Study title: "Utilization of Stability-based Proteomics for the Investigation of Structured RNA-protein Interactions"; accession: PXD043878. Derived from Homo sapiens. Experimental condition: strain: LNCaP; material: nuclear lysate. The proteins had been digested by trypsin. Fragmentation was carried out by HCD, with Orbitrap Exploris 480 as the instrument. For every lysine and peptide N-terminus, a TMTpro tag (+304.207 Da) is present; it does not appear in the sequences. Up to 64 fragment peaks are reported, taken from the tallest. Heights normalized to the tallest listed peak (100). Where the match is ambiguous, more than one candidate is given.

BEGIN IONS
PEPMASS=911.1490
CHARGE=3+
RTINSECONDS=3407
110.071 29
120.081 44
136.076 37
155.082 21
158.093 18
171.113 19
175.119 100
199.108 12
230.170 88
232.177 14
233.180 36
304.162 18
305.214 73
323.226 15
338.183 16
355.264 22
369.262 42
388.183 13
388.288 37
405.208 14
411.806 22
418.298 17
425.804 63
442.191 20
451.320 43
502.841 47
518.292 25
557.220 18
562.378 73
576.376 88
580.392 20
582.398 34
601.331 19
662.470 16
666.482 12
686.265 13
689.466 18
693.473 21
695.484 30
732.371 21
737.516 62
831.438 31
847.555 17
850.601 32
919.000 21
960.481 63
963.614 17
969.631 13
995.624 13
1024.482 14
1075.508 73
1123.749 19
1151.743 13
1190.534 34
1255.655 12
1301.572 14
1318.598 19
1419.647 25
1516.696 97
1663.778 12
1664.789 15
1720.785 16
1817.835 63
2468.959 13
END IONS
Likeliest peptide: KLPGFPTQDDEVM(ox)MLTER 55% or KLPGFPTQDDEVMM(ox)LTER 40%
These differ only in where the modification sits.
From protein: Probable ATP-dependent RNA helicase DDX47 (DDX47, Q9H0S4)
Position in protein: 385-402
Assigned peaks (best match):
m/z 175.119: y1+ +R
m/z 304.162: y2+ +E
m/z 405.208: y3+ +T
m/z 518.292: y4+ +L
m/z 1024.482: y8+
m/z 737.516: b1+ +K
m/z 369.262: b1++
m/z 850.601: b2+ +L
m/z 425.804: b2++
m/z 502.841: b4++ +PG
m/z 1151.743: b5+ +F
m/z 576.376: b5++
m/z 919.000: b11++
m/z 158.093: y1-NH3+
m/z 388.183: y3-NH3+
m/z 732.371: y6-CH4SO+
m/z 831.438: y7-CH4SO+
m/z 960.481: y8-CH4SO+
m/z 1075.508: y9-CH4SO+
m/z 1190.534: y10-CH4SO+
m/z 1318.598: y11-CH4SO+
m/z 1419.647: y12-CH4SO+
m/z 1516.696: y13-CH4SO+
m/z 1720.785: y15-CH4SO+
m/z 1817.835: y16-CH4SO+
m/z 1123.749: a5+
m/z 442.191: int. PTQD
m/z 557.220: int. PTQDD
m/z 686.265: int. PTQDDE
m/z 120.081: immonium F
m/z 305.214: tag ion